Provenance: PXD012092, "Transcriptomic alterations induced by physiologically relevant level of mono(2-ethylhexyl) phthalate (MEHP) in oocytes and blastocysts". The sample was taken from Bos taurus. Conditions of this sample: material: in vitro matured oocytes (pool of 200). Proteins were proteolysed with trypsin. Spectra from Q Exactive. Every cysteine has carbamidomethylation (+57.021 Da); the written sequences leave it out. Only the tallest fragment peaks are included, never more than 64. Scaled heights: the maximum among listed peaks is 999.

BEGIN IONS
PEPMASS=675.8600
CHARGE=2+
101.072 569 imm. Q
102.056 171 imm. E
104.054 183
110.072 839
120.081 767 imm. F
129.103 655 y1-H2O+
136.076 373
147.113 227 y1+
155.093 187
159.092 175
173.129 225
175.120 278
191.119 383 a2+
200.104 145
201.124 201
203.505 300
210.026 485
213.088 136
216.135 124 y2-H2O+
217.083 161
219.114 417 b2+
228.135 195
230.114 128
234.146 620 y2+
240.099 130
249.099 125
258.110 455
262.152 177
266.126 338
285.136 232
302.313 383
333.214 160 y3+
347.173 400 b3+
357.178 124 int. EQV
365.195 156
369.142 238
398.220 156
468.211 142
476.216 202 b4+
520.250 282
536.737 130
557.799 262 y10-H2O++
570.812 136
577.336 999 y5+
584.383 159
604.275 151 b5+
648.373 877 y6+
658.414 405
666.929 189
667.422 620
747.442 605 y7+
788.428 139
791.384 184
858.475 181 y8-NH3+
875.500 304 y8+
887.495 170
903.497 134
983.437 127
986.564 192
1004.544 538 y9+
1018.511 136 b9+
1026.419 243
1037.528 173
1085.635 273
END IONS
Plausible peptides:
1. FAQEQVAPFVSK [0.99]
Mods: none; Elemental formula: C63H95N15O18; Monoisotopic mass: 1349.6980 Da; Error: +5.5 ppm; Bond coverage: 9 of 11; Organism: Bos taurus; Neutral mass: 1349.705 Da